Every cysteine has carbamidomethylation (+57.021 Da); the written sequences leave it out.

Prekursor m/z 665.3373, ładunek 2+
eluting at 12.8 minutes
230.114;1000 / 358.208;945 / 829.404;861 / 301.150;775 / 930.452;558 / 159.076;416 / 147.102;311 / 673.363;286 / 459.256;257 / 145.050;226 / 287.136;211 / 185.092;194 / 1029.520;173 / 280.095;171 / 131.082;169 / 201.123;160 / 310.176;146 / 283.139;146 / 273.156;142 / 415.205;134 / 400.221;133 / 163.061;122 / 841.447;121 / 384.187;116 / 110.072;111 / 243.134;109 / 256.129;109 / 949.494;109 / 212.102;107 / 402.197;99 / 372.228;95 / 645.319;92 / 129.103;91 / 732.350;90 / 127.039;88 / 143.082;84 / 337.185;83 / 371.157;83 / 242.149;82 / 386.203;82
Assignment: SAAAVTPSADTPGGK
Chance of being right: 0.99
Not ruled out: none close
Mods: none; Matched intensity: 73%; Bond coverage: 9 of 14; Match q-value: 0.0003; Protein: TmcB/TmcC TPR repeats domain-containing protein (CHLRE_01g003950v5, A0A2K3E4X2); Protein positions: 2014-2028; Organism: Chlamydomonas reinhardtii; Measured neutral mass: 1328.660 Da
Peak assignments:
y1-H2O	129.103
a2	131.082
int AA	143.082
b2	159.076
int PS	185.092
int VT	201.123
b3-H2O	212.102
b3	230.114
int AAV	242.149
int PSA	256.129
a4	273.156
b4-H2O	283.139
b4	301.150
y4	358.208
int PSAD	371.157
b5	400.221
y9(2+)	415.205
y5	459.256
y7	645.319
y8	732.350
y9	829.404
y10	930.452
y11	1029.520

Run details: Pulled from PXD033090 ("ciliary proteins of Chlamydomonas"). organism=Chlamydomonas reinhardtii. Sample details: strain: 21gr (CC-1690, mt+); genotype: wild type; material: cilia. Peptides were generated by digestion with trypsin. Setup: Q Exactive HF, HCD.